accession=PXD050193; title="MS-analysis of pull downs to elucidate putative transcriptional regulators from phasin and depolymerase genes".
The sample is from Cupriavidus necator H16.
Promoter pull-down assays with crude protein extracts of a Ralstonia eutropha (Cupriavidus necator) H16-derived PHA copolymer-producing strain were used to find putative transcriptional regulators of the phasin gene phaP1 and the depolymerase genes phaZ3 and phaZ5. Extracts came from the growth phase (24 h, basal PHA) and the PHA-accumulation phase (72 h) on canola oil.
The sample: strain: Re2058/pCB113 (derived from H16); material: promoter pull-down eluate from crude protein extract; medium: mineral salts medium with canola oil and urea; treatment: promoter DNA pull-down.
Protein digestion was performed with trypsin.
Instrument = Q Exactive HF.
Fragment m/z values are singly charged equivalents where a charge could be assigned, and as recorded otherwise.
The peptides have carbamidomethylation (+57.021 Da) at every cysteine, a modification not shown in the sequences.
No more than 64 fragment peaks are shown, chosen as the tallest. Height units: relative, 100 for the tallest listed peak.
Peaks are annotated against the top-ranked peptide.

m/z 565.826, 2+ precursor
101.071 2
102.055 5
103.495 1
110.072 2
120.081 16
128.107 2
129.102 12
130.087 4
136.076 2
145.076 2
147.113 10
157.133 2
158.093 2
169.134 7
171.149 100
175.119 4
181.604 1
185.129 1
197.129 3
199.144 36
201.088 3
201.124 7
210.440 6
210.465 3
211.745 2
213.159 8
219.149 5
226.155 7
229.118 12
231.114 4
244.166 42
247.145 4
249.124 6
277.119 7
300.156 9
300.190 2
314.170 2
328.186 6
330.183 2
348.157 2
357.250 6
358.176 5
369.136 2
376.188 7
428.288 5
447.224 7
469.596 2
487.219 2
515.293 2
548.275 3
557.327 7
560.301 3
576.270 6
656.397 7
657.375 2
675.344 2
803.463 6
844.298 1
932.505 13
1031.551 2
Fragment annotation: 147.113 -> y1 +K, 244.166 -> y2 +P, 357.250 -> y3 +L, 428.288 -> y4 +A, 557.327 -> y5 +E, 656.397 -> y6 +V, 803.463 -> y7 +F, 932.505 -> y8 +E, 199.144 -> b2 +VV, 328.186 -> b3 +E, 129.102 -> y1-H2O, 130.087 -> y1-NH3, 226.155 -> y2-H2O, 171.149 -> a2, 300.190 -> a3, 157.133 -> int. AL-CO, 185.129 -> int. AL, 201.088 -> int. EA, 201.124 -> int. VE-CO, 219.149 -> int. FV-CO, 229.118 -> int. VE, 247.145 -> int. FV, 249.124 -> int. EF-CO, 277.119 -> int. EF, 300.156 -> int. VEA, 314.170 -> int. EAL, 358.176 -> int. VEF-H2O, 376.188 -> int. VEF, 447.224 -> int. FVEA, 102.055 -> imm E, 120.081 -> imm F
Proposed peptides:
1. VVEFVEALPK - 99%
Modifications: none | Formula: C54H87N11O15 | Calculated monoisotopic mass: 1129.6383 Da | Matched intensity: 81% | Protein match: Acyl-CoA synthetase (AMP-forming)/AMP-acid ligase II (H16_A2794, Q0K7Z8) | Location: 534-543 | Species: Cupriavidus necator | Measured neutral mass: 1129.637 Da